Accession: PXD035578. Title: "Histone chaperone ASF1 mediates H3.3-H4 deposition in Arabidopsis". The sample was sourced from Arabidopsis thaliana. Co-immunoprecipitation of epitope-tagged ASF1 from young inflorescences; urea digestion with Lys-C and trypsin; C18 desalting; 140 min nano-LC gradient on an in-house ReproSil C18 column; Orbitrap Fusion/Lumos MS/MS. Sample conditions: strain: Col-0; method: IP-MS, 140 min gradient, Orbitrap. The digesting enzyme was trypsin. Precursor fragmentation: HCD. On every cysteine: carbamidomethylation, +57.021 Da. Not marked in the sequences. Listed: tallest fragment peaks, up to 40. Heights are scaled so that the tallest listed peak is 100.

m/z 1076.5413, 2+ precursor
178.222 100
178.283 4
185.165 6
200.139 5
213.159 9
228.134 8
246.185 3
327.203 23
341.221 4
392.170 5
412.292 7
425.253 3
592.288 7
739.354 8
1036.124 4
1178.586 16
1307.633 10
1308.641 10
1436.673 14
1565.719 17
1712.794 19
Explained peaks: b3 at 327.203, y14 at 1712.794, y13 at 1565.719, y10 at 1178.586, y12 at 1436.673, y11 13C at 1308.641, y11 at 1307.633, b2 at 213.159, LN internal at 228.134, y6 at 739.354, y5 at 592.288, a2 at 185.165, y3 at 392.170, LN-CO internal at 200.139
Call: VLNIFEEETPQIFSLCGR (prob. 0.99)
Modifications: only the fixed ones; Chemical formula: C96H150N24O30S; Mass error: +0.5 ppm; Matched intensity: 56%; Cleavages seen: 10 of 17; Stretches of unproven order: V1-L2, T9-I12, S14-L15, C16-R18